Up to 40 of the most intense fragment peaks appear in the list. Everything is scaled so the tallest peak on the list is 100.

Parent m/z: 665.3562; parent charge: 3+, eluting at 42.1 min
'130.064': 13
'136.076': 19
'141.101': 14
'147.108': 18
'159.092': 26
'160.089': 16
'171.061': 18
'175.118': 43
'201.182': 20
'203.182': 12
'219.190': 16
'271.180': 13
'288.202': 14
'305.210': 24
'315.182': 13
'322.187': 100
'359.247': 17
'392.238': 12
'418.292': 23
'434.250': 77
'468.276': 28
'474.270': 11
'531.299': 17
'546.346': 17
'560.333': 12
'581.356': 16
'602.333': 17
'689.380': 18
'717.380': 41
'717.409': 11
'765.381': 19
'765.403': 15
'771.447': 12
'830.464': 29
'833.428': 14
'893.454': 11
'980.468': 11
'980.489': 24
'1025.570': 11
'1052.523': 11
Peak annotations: imm Y at 136.076 | imm W at 159.092 | y1 at 175.118 | y2-NH3 at 271.180 | y2 at 288.202 | cleaved tag at 305.210 | y3 at 359.247 | b1 at 434.250 | y4 at 474.270 | b2 at 531.299 | y5 at 602.333 | a3 at 689.380 | b3 at 717.380 | y6 at 765.381 | b4 at 830.464 | y7 at 893.454 | y8 at 980.489
Call: [iTRAQ8plex]-EPWLLASQYQDAIR
Estimated probability: 99%
PTMs: an iTRAQ 8-plex tag on the N-terminus
Elemental formula: C84[13C]7H140N23[15N]O26
Monoisotopic mass: 1993.0576 Da
Explained intensity: 49%
Species: Mus musculus
Order not fixed by the main ion series: L5-A6

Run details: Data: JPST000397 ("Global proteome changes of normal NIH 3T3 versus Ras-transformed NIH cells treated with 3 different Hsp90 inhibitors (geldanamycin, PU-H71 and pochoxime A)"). Organism(s): Mus musculus. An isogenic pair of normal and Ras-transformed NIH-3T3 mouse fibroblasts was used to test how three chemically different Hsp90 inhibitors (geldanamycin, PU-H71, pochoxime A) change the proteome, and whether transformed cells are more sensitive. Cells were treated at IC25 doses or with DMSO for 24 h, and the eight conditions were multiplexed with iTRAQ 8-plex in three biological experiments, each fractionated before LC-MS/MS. Sample conditions: material: cultured fibroblast cells; time: 24 h treatment; medium: DMEM with 10% fetal bovine serum; mixed in run: normal NIH-3T3 and Ras-transformed NIH-3T3 cells treated with vehicle (DMSO), geldanamycin, PU-H71 or pochoxime A. Proteins were proteolysed with trypsin. Recorded on TripleTOF 5600.